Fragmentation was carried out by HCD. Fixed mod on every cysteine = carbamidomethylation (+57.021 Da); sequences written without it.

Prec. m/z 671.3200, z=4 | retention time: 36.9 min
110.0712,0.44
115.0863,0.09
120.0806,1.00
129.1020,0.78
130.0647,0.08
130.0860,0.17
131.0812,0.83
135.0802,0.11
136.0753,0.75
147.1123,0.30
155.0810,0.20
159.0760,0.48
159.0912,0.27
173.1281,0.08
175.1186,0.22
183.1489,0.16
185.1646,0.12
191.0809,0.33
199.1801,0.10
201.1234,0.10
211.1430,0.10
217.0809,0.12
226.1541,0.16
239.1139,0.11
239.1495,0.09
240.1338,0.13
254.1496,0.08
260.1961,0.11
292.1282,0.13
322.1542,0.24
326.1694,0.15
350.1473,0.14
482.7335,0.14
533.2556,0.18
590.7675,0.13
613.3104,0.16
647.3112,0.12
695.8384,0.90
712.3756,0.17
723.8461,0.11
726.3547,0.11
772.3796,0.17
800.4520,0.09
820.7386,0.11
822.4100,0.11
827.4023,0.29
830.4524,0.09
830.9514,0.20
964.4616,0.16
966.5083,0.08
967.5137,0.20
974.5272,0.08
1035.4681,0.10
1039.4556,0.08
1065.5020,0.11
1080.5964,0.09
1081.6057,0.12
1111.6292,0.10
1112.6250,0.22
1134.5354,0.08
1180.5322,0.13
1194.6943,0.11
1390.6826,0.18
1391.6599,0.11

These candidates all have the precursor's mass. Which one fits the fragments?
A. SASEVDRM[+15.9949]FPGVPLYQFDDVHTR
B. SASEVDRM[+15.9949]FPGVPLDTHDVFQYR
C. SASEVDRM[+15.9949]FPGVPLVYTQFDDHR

Choose B, SASEVDRM[+15.9949]FPGVPLDTHDVFQYR. Matched b and y ions per candidate: 9 for A, 18 for B and 9 for C.

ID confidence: 0.99
Labelled peaks: 120.08 F immonium, 695.84 y11++, 131.08 a2, 136.08 Y immonium, 159.08 b2, 110.07 H immonium, 827.40 y6, 322.15 y7+++, 175.12 y1, 155.08 int PG, 1390.68 y11, 533.26 y8++, 712.38 y5, 613.31 y4, 964.46 y7, 183.15 int PL-CO, 326.17 int PLD, 482.73 y7++, 590.77 y9++, 1180.53 y9, 292.13 int QY, 217.08 int SE, 647.31 y10++, 822.41 y14++, 239.11 int TH, 1065.50 y8, 1035.47 b19++, 211.14 int PL, 1039.46 b9, 254.15 int PGV